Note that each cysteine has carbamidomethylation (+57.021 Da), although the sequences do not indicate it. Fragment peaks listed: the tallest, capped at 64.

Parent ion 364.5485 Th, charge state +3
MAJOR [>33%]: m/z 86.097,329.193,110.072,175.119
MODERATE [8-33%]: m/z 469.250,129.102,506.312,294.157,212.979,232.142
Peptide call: GVHVIVGTPGR
Confidence: confident
Molecular formula: C48H82N16O13
Calculated mass: 1090.6247 Da
Explained intensity: 95%
Cleavages seen: 5 of 10
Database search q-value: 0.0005
Peaks accounted for: 86.10 -> Imm-L/I; 110.07 -> Imm-H; 129.10 -> a2; 175.12 -> y1; 232.14 -> y2; 294.16 -> b3; 329.19 -> y3; 469.25 -> y5-18; 506.31 -> b5

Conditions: This one is from Microbacterium sp. Peptides were generated by digestion with trypsin. Source instrument: Q Exactive HF.